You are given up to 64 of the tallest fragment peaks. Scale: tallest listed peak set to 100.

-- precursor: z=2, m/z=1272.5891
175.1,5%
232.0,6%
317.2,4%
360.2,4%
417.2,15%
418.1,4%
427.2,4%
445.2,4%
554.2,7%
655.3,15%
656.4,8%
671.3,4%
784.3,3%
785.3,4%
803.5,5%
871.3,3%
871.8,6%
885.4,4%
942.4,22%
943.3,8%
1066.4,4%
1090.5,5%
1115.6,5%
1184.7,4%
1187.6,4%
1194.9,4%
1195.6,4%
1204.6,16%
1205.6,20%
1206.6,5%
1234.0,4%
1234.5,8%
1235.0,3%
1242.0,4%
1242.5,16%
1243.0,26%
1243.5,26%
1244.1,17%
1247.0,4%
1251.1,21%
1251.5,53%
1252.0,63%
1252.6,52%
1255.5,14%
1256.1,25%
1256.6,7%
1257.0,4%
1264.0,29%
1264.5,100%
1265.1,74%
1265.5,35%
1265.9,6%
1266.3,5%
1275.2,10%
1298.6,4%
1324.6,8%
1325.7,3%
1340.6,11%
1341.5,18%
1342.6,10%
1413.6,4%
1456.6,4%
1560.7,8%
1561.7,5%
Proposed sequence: TSKQTQEATNDQNRGTETHGQGR
Assignment confidence: 99%
Modified residues: none; Elemental formula: C98H162N38O42; Calculated mass: 2543.1709 Da; Matched intensity: 28%; Bond coverage: 13 of 22; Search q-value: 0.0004; Source protein: Cornulin (CRNN, Q9UBG3); Organism: Homo sapiens; Residues the ladder does not order: T1-K3, T5-E7, A8-D11, Q12-R14
Labelled peaks:
| m/z | ion |
|---|---|
| 1264.5 | precursor-NH3++ |
| 942.4 | y_9 |
| 1204.6 | b_11 |
| 417.2 | y_4 |
| 655.3 | y_6 |
| 1340.6 | y_12 |
| 943.3 | y_9 isotope |
| 554.2 | y_5 |
| 232.0 | y_2 |
| 175.1 | y_1 |
| 803.5 | b_7 |
| 1195.6 | y_11-NH3 |
| 445.2 | b_4 |
| 1187.6 | b_11-NH3 |
| 418.1 | y_4 isotope |
| 317.2 | b_3 |
| 885.4 | y_8 |
| 427.2 | b_4-H2O |
| 360.2 | y_3 |
| 784.3 | y_7 |

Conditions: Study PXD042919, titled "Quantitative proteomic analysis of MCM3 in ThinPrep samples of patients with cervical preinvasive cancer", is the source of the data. Source species: Homo sapiens. The digest was prepared with trypsin. Fragment masses are of low resolution, good to about 0.5 m/z.